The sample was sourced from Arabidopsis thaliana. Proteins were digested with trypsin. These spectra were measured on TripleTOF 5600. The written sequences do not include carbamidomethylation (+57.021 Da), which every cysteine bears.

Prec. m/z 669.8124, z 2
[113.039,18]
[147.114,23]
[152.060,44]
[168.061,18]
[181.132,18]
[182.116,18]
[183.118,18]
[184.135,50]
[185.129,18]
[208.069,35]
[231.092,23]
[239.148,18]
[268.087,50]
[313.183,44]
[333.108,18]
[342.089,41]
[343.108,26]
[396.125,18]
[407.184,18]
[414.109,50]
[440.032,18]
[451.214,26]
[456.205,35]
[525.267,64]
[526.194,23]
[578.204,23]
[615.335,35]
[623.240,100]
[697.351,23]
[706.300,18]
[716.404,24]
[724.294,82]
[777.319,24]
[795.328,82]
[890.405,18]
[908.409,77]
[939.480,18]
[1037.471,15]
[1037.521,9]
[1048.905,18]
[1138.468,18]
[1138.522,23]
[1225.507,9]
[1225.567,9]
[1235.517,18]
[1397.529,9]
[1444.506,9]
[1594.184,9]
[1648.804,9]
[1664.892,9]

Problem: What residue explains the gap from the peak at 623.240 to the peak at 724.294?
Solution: Gap of 101.054 observed, consistent with residue mass 101.048 for threonine (T).

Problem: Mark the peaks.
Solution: 147.114 -> y1 +K, 526.194 -> y4 +DS[Phospho]P, 623.240 -> y5 +P, 724.294 -> y6 +T, 795.328 -> y7 +A, 908.409 -> y8 +L, 1037.471 -> y9 +E, 1138.522 -> y10 +T, 615.335 -> b6, 313.183 -> y3-H3PO4, 525.267 -> y5-H3PO4, 697.351 -> y7-H3PO4, 777.319 -> y7-H2O, 890.405 -> y8-H2O, 939.480 -> y9-H3PO4, 185.129 -> int(LA)

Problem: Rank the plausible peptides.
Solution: ISTELATPDS[Phospho]PK
Probability: 0.98

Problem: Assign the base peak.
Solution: Ion y5 is the peak at m/z 623.240: the last 5 residues (PDSPK), charge 1+.

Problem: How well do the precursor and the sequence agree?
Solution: Error -1.0 ppm vs. calculated m/z 669.8131.